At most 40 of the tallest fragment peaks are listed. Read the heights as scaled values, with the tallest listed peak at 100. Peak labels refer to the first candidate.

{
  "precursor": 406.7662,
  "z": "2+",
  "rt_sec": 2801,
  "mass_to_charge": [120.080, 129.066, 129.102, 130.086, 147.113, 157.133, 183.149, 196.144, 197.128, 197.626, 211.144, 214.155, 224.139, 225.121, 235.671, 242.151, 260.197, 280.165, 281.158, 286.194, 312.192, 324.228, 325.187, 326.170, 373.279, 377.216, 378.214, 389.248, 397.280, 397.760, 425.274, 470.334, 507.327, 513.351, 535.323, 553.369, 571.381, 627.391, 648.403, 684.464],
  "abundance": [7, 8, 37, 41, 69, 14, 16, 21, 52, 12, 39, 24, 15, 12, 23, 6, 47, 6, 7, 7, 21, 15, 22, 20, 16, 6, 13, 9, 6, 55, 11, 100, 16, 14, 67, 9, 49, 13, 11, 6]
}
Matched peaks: 147.113 -> y1, 260.197 -> y2, 373.279 -> y3, 470.334 -> y4, 235.671 -> y4++, 571.381 -> y5, 286.194 -> y5++, 684.464 -> y6, 242.151 -> b2, 129.102 -> y1-H2O, 130.086 -> y1-NH3, 553.369 -> y5-H2O, 224.139 -> b2-H2O, 225.121 -> b2-NH3, 325.187 -> b3-H2O, 326.170 -> b3-NH3, 535.323 -> b5-H2O, 648.403 -> b6-H2O, 214.155 -> a2, 397.760 -> parent-H2O++, 183.149 -> internal-PL-CO, 211.144 -> internal-PL, 312.192 -> internal-LTP, 324.228 -> internal-PLI, 425.274 -> internal-LTPL
Candidate sequences:
1. QLTPLIK, 99%
Monoisotopic mass: 811.5167 Da
Error: +1.4 ppm
Protein match: Apolipoprotein A-II (APOA2, P02652)
Protein's organism: Homo sapiens
Precursor neutral mass: 811.518 Da

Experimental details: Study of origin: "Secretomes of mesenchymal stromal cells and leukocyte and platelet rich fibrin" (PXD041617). The sample derives from Homo sapiens. Experimental condition: material: L-PRF conditioned medium; extract: conditioned medium, 3 kDa ultrafiltration. Digestion: trypsin. Recorded with HCD fragmentation (instrument: LTQ Orbitrap Elite).